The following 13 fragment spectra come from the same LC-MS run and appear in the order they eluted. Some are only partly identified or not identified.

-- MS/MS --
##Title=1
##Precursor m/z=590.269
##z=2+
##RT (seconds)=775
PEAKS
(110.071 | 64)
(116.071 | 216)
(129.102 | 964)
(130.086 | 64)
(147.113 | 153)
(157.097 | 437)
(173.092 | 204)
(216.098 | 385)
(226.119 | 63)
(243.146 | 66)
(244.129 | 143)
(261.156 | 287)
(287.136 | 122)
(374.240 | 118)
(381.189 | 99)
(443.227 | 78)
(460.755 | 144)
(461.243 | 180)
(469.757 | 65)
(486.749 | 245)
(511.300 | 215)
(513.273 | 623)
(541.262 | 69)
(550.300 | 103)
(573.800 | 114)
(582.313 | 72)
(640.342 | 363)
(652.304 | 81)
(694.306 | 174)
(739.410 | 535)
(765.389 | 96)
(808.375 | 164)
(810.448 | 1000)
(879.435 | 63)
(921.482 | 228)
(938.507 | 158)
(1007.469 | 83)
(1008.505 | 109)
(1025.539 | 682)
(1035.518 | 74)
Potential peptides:
* HTAAPTDPTDGP	0.90
Backbone bonds with an ion: 4 of 11 | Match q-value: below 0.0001 | Species: Mus musculus | Measured neutral mass: 1178.523 Da
Peak identities: 116.07 (y1) | 173.09 (y2) | 381.19 (b4) | 694.31 (b7) | 110.07 (imm. H)

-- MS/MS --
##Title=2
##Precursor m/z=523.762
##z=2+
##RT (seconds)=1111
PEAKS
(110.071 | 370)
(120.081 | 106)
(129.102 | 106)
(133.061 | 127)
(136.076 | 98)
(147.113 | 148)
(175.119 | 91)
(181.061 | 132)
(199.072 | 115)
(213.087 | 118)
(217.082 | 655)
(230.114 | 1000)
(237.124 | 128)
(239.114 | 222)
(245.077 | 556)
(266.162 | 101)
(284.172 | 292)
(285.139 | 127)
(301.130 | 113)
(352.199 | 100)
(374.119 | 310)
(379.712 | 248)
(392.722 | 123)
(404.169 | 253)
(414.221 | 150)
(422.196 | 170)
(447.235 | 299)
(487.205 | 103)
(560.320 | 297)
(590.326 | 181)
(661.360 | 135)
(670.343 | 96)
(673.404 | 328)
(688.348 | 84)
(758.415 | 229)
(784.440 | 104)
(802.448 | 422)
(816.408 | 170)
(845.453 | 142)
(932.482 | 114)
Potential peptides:
* DEELIYHK	0.99
Backbone bonds with an ion: 6 of 7 | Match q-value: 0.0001 | Species: Mus musculus | Measured neutral mass: 1045.509 Da
Peak identities: 147.11 (y1) | 284.17 (y2) | 447.24 (y3) | 560.32 (y4) | 673.40 (y5) | 802.45 (y6) | 245.08 (b2) | 374.12 (b3) | 487.21 (b4) | 129.10 (y1-H2O) | 266.16 (y2-H2O) | 784.44 (y6-H2O) | 392.72 (y6-H2O²⁺) | 217.08 (a2) | 301.13 (internal YH) | 110.07 (imm. H) | 136.08 (imm. Y)

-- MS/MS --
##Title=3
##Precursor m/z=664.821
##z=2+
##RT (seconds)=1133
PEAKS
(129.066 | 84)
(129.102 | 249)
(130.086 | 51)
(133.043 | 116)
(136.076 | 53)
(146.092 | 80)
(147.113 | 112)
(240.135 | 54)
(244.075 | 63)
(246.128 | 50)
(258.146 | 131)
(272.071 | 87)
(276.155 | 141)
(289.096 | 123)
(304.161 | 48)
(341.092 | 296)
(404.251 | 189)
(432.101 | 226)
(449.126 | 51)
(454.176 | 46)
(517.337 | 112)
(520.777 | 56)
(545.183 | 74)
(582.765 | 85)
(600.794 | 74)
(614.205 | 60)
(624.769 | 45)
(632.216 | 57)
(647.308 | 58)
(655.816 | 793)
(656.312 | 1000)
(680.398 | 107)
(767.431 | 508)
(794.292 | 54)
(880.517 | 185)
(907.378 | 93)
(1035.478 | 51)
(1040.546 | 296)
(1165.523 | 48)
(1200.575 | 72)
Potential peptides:
* QC[Carbamidomethyl]C[Carbamidomethyl]ISYLKEK	0.99
Backbone bonds with an ion: 9 of 9 | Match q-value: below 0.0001 | Species: Mus musculus | Measured neutral mass: 1327.627 Da
Peak identities: 147.11 (y1) | 276.16 (y2) | 404.25 (y3) | 517.34 (y4) | 680.40 (y5) | 767.43 (y6) | 880.52 (y7) | 1040.55 (y8) | 520.78 (y8²⁺) | 1200.58 (y9) | 600.79 (y9²⁺) | 289.10 (b2) | 449.13 (b3) | 129.10 (y1-H2O) | 130.09 (y1-NH3) | 258.15 (y2-H2O) | 272.07 (b2-NH3) | 432.10 (b3-NH3) | 545.18 (b4-NH3) | 632.22 (b5-NH3) | 794.29 (b6-H2O) | 907.38 (b7-H2O) | 1035.48 (b8-H2O) | 582.77 (b9-H2O²⁺) | 655.82 (p-H2O²⁺) | 656.31 (p-NH3²⁺) | 133.04 (imm. C(cam)) | 136.08 (imm. Y)

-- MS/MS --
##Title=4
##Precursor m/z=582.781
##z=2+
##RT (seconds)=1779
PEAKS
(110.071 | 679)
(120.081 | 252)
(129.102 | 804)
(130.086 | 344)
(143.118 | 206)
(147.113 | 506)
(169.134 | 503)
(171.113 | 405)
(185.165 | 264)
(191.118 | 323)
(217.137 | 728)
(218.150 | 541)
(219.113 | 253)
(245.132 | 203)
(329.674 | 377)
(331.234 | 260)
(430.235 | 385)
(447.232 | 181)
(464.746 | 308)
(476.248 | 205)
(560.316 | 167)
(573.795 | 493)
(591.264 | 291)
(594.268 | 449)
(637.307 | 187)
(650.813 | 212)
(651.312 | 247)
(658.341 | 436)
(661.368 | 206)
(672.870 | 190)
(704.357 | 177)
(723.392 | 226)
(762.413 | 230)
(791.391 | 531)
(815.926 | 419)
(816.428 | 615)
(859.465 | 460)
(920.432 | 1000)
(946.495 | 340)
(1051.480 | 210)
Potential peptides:
* LMESLDAETR	0.99
Backbone bonds with an ion: 5 of 9 | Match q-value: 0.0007 | Species: Mus musculus | Measured neutral mass: 1163.547 Da
Peak identities: 476.25 (y4) | 704.36 (y6) | 791.39 (y7) | 920.43 (y8) | 1051.48 (y9) | 245.13 (b2) | 217.14 (a2)

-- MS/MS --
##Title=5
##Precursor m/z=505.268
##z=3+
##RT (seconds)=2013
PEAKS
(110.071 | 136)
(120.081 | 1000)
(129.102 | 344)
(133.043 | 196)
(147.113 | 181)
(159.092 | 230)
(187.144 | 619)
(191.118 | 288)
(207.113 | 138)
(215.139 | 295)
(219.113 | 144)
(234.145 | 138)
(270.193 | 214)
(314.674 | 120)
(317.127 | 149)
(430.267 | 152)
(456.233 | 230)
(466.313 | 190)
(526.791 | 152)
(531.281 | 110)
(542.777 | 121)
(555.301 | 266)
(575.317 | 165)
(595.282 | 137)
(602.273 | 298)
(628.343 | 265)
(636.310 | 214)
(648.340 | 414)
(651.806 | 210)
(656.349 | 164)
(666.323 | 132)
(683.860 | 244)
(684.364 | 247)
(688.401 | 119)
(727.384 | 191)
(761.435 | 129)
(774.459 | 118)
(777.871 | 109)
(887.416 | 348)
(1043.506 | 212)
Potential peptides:
* FAWGHDELKPVSK	0.99
Backbone bonds with an ion: 7 of 12 | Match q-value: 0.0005 | Species: Mus musculus | Measured neutral mass: 1512.782 Da
Peak identities: 147.11 (y1) | 234.15 (y2) | 430.27 (y4) | 526.79 (y9²⁺) | 555.30 (y10²⁺) | 648.34 (y11²⁺) | 683.86 (y12²⁺) | 219.11 (b2) | 129.10 (y1-H2O) | 191.12 (a2) | 110.07 (imm. H) | 120.08 (imm. F) | 159.09 (imm. W) | 684.36 (y12²⁺ isotope)
Probably co-isolated: TLVC[Carbamidomethyl]GVC[Carbamidomethyl]ASLGSHR (3+, m/z 506.25): 215.14 (b2) | 456.23 (y4) | 656.35 (y6) | 727.38 (y7) | 887.42 (y8) | 1043.51 (y10)

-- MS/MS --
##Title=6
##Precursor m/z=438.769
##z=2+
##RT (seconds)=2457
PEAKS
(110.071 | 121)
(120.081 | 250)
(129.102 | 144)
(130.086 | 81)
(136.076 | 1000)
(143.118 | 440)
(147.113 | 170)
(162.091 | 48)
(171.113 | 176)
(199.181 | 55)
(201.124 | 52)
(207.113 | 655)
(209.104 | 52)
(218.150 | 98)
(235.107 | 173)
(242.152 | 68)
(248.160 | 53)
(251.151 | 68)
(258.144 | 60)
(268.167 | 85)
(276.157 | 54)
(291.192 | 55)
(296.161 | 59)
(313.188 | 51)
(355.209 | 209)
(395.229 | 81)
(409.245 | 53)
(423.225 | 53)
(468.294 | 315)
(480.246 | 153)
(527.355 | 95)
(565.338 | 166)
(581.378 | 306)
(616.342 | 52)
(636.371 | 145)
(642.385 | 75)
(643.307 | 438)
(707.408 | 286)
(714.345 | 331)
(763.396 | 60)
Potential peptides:
* [Gln->pyro-Glu]-QAILLHAK	0.99
Backbone bonds with an ion: 5 of 7 | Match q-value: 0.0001 | Species: Mus musculus | Measured neutral mass: 875.523 Da
Peak identities: 147.11 (y1) | 218.15 (y2) | 355.21 (y3) | 468.29 (y4) | 581.38 (y5) | 291.19 (y5²⁺) | 296.16 (b3) | 409.25 (b4) | 129.10 (y1-H2O) | 130.09 (y1-NH3) | 201.12 (y2-NH3) | 268.17 (a3) | 110.07 (imm. H)

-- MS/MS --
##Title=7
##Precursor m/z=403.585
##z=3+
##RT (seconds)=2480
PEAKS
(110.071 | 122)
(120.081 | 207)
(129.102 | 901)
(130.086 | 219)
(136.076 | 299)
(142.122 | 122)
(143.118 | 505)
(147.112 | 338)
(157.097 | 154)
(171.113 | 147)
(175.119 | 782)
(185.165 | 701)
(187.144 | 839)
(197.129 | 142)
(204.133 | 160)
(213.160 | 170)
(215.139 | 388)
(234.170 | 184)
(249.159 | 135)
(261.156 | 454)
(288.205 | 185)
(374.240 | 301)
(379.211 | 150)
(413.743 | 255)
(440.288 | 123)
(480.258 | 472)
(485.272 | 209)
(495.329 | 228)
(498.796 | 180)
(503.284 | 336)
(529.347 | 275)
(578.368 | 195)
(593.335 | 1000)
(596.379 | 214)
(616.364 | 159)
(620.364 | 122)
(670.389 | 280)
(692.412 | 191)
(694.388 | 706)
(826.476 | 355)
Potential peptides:
* LGINLLGGPLGGK	0.90
Backbone bonds with an ion: 5 of 12 | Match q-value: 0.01 | Species: Mus musculus | Measured neutral mass: 1207.733 Da
Peak identities: 147.11 (y1) | 204.13 (y2) | 261.16 (y3) | 374.24 (y4) | 171.11 (b2) | 129.10 (y1-H2O) | 130.09 (y1-NH3) | 143.12 (a2)

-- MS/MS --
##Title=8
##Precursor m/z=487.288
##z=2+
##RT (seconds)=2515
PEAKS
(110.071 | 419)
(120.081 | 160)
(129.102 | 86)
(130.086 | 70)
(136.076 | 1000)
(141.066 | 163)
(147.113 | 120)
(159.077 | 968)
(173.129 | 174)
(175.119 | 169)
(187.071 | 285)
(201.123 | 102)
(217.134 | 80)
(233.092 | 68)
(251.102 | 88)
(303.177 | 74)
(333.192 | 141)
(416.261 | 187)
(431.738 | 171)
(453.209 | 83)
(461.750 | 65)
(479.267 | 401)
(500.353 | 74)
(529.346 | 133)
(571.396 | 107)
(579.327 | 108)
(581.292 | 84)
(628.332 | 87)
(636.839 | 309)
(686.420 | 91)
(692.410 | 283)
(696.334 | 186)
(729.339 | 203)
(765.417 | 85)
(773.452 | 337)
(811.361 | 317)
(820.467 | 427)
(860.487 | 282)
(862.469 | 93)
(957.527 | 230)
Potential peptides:
* LSSDALVLR	0.99
Backbone bonds with an ion: 6 of 8 | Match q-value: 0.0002 | Species: Mus musculus | Measured neutral mass: 972.561 Da
Peak identities: 175.12 (y1) | 500.35 (y4) | 571.40 (y5) | 686.42 (y6) | 773.45 (y7) | 860.49 (y8) | 201.12 (b2) | 173.13 (a2)
Probably co-isolated: DADSIHQYLLQR (3+, m/z 486.92): 187.07 (b2) | 303.18 (y2) | 416.26 (y3) | 529.35 (y4) | 692.41 (y5) | 820.47 (y6) | 957.53 (y7)

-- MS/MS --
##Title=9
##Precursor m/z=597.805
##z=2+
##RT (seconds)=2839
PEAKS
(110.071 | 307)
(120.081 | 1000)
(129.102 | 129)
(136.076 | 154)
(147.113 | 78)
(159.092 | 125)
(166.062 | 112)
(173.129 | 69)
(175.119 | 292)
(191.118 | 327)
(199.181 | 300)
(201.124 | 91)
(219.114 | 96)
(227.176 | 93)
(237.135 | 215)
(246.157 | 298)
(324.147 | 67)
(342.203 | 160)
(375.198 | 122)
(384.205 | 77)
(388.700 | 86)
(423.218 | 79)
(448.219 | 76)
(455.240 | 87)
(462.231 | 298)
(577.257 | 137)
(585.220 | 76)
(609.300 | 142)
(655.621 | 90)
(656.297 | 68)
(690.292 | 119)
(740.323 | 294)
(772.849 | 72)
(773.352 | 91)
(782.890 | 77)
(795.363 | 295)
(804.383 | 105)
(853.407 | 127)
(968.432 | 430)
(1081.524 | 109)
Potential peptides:
* LLDLYESADR	0.99
Backbone bonds with an ion: 7 of 9 | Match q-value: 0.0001 | Species: Mus musculus | Measured neutral mass: 1193.595 Da
Peak identities: 175.12 (y1) | 448.22 (y4) | 577.26 (y5) | 740.32 (y6) | 853.41 (y7) | 968.43 (y8) | 1081.52 (y9) | 227.18 (b2) | 342.20 (b3) | 199.18 (a2) | 136.08 (imm. Y)

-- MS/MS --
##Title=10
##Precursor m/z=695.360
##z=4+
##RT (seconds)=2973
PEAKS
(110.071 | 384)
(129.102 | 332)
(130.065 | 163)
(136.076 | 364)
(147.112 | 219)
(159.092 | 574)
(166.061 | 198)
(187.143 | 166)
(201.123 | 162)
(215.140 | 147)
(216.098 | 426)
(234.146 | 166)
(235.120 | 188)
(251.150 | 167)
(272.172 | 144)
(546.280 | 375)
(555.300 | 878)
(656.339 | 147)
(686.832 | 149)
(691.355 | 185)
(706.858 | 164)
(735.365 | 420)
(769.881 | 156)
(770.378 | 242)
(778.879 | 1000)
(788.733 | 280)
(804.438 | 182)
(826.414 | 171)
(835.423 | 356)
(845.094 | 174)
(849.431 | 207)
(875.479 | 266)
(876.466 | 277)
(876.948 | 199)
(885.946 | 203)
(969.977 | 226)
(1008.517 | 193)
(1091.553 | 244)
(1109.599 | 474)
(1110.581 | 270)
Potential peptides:
* SQSLPHSATVTLSGTSDPHALADSALSK	0.90
Backbone bonds with an ion: 13 of 27 | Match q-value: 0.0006 | Species: Mus musculus | Measured neutral mass: 2777.411 Da
Peak identities: 147.11 (y1) | 234.15 (y2) | 691.36 (y7) | 804.44 (y8) | 875.48 (y9) | 1109.60 (y11) | 555.30 (y11²⁺) | 656.34 (y13²⁺) | 706.86 (y14²⁺) | 735.37 (y15²⁺) | 778.88 (y16²⁺) | 835.42 (y17²⁺) | 885.95 (y18²⁺) | 216.10 (b2) | 1008.52 (b10) | 129.10 (y1-H2O) | 201.12 (y4-NH3²⁺) | 769.88 (y16-H2O²⁺) | 770.38 (y16-NH3²⁺) | 876.95 (y18-H2O²⁺) | 1091.55 (b11-H2O) | 546.28 (b11-H2O²⁺) | 826.41 (b17-H2O²⁺) | 187.14 (internal TL-CO) | 215.14 (internal TL) | 235.12 (internal PH) | 110.07 (imm. H)

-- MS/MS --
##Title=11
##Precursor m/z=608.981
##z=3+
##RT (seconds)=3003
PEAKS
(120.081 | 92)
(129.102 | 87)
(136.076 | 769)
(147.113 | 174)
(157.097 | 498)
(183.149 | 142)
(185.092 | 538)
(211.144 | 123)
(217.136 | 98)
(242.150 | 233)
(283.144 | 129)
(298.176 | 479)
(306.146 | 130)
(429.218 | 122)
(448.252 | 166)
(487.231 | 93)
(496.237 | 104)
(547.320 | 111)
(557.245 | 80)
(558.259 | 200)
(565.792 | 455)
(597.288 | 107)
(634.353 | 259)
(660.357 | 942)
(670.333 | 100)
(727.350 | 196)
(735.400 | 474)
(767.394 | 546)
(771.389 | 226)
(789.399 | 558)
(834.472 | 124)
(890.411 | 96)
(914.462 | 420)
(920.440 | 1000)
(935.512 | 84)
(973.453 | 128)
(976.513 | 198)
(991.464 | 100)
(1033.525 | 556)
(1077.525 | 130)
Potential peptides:
* NHAAYLGYTVTSVVSSR	0.99
Backbone bonds with an ion: 9 of 16 | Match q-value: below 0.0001 | Species: Mus musculus | Measured neutral mass: 1823.921 Da
Peak identities: 448.25 (y4) | 547.32 (y5) | 634.35 (y6) | 735.40 (y7) | 834.47 (y8) | 935.51 (y9) | 557.25 (b5) | 670.33 (b6) | 727.35 (b7) | 890.41 (b8) | 991.46 (b9) | 496.24 (b9²⁺) | 973.45 (b9-H2O) | 487.23 (b9-H2O²⁺) | 306.15 (internal AAY) | 136.08 (imm. Y)

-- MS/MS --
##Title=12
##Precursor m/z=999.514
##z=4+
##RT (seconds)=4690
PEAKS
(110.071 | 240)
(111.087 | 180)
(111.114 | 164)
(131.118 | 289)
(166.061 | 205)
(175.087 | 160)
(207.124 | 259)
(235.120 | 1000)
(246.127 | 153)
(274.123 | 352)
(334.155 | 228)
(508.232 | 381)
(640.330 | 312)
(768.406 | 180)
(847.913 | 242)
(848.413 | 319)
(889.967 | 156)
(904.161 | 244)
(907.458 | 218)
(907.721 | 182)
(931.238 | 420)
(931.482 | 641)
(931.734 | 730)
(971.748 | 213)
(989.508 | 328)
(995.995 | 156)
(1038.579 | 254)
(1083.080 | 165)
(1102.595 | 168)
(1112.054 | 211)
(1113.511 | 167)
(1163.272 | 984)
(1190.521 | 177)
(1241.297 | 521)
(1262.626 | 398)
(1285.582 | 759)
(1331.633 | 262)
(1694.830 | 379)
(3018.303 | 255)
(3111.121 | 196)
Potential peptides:
* LC[Carbamidomethyl]PHPLLRPPASAAPQAILC[Carbamidomethyl]HPALQPDEYMAYLQR	0.60
* other	0.40
Measured neutral mass: 3994.027 Da
Peak identities: 1285.58 (y10) | 1694.83 (y14) | 847.91 (y14²⁺) | 1163.27 (y31³⁺) | 1241.30 (y33³⁺) | 931.24 (y33⁴⁺) | 274.12 (b2) | 508.23 (b4) | 904.16 (b25³⁺) | 246.13 (a2) | 110.07 (imm. H) | 848.41 (y14²⁺ isotope) | 931.48 (y33⁴⁺ isotope) | 931.73 (y33⁴⁺ 2nd isotope)

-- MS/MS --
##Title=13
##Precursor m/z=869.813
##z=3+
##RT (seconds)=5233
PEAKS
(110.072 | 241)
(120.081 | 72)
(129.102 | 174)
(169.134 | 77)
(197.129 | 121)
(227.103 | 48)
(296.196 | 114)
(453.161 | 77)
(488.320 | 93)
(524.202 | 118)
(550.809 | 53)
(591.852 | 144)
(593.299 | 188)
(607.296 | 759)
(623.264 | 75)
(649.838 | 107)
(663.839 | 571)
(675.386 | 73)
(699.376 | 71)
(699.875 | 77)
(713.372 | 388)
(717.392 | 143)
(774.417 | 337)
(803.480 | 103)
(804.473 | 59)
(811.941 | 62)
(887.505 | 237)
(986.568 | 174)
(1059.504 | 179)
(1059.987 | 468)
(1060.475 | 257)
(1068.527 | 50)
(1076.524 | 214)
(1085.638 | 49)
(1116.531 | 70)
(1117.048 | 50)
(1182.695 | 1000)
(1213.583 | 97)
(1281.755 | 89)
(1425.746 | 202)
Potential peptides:
* [Gln->pyro-Glu]-QDPEAVKPLDHLVPVVLGPMGLTAK	0.99
Backbone bonds with an ion: 12 of 24 | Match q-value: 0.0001 | Species: Mus musculus | Measured neutral mass: 2606.417 Da
Peak identities: 717.39 (y7) | 774.42 (y8) | 887.51 (y9) | 986.57 (y10) | 1085.64 (y11) | 1182.70 (y12) | 591.85 (y12²⁺) | 1281.76 (y13) | 453.16 (b4) | 524.20 (b5) | 623.26 (b6) | 1076.52 (b10) | 1213.58 (b11) | 607.30 (b11²⁺) | 663.84 (b12²⁺) | 1425.75 (b13) | 713.37 (b13²⁺) | 129.10 (y1-H2O) | 699.38 (y7-H2O) | 1059.50 (b10-NH3) | 169.13 (internal VP-CO) | 197.13 (internal VP) | 227.10 (internal PE) | 296.20 (internal VPV) | 675.39 (internal PLDHLV) | 110.07 (imm. H)

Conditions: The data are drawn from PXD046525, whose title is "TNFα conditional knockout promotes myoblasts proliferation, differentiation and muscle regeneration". The sample comes from Mus musculus. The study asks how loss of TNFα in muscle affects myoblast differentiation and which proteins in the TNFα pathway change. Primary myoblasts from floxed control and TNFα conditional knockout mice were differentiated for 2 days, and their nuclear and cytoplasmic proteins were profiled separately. Sample conditions: material: primary myoblasts; genotype: floxed control (Tnf flox); time: 2 days differentiation; extract: cytoplasmic protein fraction. Digestion: trypsin. Note that the data were acquired on Orbitrap Exploris 480 with HCD fragmentation.